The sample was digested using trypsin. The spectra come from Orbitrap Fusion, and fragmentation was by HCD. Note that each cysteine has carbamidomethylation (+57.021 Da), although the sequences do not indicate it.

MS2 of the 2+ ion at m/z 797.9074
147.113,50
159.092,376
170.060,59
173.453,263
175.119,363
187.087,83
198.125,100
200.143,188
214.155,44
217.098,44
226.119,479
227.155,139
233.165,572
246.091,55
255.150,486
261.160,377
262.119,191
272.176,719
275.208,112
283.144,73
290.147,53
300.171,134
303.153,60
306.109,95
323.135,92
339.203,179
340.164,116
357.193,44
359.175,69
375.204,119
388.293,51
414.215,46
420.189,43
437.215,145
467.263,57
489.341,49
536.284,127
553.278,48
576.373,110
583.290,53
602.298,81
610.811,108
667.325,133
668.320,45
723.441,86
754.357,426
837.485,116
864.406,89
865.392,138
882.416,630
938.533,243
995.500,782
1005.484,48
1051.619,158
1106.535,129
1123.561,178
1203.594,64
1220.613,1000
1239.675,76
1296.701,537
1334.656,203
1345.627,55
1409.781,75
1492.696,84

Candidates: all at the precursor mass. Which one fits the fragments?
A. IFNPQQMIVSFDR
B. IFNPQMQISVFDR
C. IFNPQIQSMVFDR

C - IFNPQIQSMVFDR. Matches among the b and y ions: 10 for A, 11 for B and 14 for C.

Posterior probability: 99%
Fragment ions:
| m/z | ion |
|---|---|
| 1220.61 | y(10) |
| 995.50 | y(8) |
| 882.42 | y(7) |
| 233.17 | a(2) |
| 226.12 | int(PQ) |
| 754.36 | y(6) |
| 261.16 | b(2) |
| 175.12 | y(1) |
| 1334.66 | y(11) |
| 262.12 | int(FN) |
| 339.20 | int(PQI) |
| 1123.56 | y(9) |
| 437.22 | y(3) |
| 865.39 | y(7)-NH3 |
| 667.33 | y(5) |
| 1106.54 | y(9)-NH3 |
| 536.28 | y(4) |
| 375.20 | b(3) |
| 340.16 | int(NPQ) |
| 610.81 | y(10)^2+ |
| 198.13 | int(PQ-CO) |
| 864.41 | y(7)-H2O |
| 602.30 | y(10)-NH3^2+ |
| 359.18 | int(FNP) |
| 1203.59 | y(10)-NH3 |
| 467.26 | int(PQIQ) |
| 290.15 | y(2) |
| 583.29 | b(5)-NH3 |
| 553.28 | y(9)-H2O^2+ |
| 357.19 | b(3)-H2O |
| 420.19 | y(3)-NH3 |
Likely also present: WLGGMLTNFSTIKK (2+), giving y(1) 147.11, y(2) 275.21, b(2) 300.17, y(3) 388.29, b(4) 414.22, y(4) 489.34, y(5) 576.37, y(6) 723.44, y(7) 837.49, y(8) 938.53, y(9) 1051.62, y(11) 1239.68, y(12) 1296.70, y(13) 1409.78